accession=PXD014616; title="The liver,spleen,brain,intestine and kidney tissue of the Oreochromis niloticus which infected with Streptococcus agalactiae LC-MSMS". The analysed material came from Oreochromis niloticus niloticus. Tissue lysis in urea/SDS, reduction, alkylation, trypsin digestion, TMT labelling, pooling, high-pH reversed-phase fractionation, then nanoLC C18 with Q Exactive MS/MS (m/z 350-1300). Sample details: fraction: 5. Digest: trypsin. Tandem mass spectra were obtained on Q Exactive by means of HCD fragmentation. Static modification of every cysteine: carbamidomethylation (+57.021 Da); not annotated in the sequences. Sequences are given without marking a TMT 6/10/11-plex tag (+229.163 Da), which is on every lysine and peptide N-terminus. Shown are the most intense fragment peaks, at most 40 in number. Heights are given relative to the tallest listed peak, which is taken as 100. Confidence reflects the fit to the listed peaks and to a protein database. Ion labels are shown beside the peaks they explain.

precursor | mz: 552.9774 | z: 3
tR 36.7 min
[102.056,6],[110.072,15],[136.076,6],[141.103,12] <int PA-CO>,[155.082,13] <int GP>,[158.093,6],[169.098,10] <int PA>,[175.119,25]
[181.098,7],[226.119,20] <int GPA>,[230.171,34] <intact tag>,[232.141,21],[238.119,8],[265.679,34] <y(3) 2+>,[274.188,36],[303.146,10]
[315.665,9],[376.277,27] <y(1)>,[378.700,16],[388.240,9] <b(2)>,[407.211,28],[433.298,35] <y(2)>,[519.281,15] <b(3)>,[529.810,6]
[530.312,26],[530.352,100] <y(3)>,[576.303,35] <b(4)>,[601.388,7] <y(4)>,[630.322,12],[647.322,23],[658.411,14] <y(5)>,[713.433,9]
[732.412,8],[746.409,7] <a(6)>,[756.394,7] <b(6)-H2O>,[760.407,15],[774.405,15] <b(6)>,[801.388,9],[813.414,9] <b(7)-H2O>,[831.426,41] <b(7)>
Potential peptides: {"GTMGPTGPAGAPGK": "confident"}
Mods: only the fixed ones
Formula: C66[13C]8H123N17[15N]2O21S
Calculated mass: 1655.9071 Da
Precursor error: +2.0 ppm
Matched intensity: 60%
Backbone bonds with an ion: 10 of 13
Neutral mass: 1655.910 Da
Order not shown by the fragments: G1-T2, P5-T6, P8-A9